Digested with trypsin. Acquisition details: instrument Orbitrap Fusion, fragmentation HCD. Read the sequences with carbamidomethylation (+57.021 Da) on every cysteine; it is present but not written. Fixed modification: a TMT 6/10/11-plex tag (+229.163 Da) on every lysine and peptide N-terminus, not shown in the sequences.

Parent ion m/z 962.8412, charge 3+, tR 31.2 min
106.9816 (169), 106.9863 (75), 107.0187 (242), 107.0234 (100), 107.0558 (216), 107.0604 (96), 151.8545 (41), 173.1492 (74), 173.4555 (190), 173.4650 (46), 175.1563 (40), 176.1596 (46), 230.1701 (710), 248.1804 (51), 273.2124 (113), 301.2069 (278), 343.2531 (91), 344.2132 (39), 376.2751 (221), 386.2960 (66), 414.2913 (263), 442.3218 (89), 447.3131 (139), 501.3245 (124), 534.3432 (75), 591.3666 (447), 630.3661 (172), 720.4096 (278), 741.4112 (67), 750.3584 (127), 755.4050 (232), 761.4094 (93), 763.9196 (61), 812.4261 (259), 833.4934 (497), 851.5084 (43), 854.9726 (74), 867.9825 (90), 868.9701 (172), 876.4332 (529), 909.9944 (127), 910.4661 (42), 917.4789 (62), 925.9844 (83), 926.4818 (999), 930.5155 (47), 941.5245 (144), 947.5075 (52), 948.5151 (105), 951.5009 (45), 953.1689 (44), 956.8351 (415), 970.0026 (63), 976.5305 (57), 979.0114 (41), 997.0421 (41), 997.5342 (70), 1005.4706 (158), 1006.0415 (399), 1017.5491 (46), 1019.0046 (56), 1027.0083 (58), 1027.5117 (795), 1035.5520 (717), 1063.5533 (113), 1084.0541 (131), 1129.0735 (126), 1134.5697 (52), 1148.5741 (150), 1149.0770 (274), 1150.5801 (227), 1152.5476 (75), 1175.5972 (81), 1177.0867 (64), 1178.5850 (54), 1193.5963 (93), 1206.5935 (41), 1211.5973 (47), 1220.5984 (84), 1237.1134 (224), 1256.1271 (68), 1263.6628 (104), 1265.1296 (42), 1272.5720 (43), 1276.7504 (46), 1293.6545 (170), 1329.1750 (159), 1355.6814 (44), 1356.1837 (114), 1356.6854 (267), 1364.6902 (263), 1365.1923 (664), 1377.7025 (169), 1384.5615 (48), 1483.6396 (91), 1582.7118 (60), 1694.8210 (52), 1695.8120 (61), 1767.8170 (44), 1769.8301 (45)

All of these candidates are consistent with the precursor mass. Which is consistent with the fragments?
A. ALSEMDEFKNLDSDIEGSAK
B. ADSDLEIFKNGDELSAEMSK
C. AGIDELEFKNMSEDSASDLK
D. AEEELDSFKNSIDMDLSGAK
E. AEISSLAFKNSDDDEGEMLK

A, that is, ALSEMDEFKNLDSDIEGSAK.

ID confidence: almost certain
Fragment annotation: 926.4818 b12^2; 1027.5117 b14^2; 1035.5520 y8; 230.1701 tag ion; 876.4332 b6; 833.4934 y6; 591.3666 y4; 956.8351 prec-H2O^3; 1006.0415 y14^2; 720.4096 y5; 301.2069 b1; 1149.0770 b16^2 iso1; 414.2913 b2; 812.4261 b10^2; 755.4050 b9^2; 1150.5801 y9; 1237.1134 y18^2; 376.2751 y1; 630.3661 b4; 868.9701 b11^2; 1293.6545 y19^2; 1377.7025 y11; 1005.4706 b7; 1148.5741 b16^2; 941.5245 y13^2; 447.3131 y2; 1084.0541 b15^2; 1129.0735 y16^2; 501.3245 b3; 1063.5533 y15^2; 273.2124 a1; 948.5151 y7; 1263.6628 y10; 761.4094 b5; 1193.5963 y17^2; 867.9825 y12^2; 1220.5984 b18^2; 534.3432 y3; 1152.5476 b8; 997.5342 y14-NH3^2; 1256.1271 b19^2; 386.2960 a2; 1177.0867 b17^2; 970.0026 b13^2; 917.4789 b12-H2O^2; 1019.0046 b14-NH3^2; 930.5155 y7-H2O; 1211.5973 b18-H2O^2; 1017.5491 y8-H2O; 997.0421 y14-H2O^2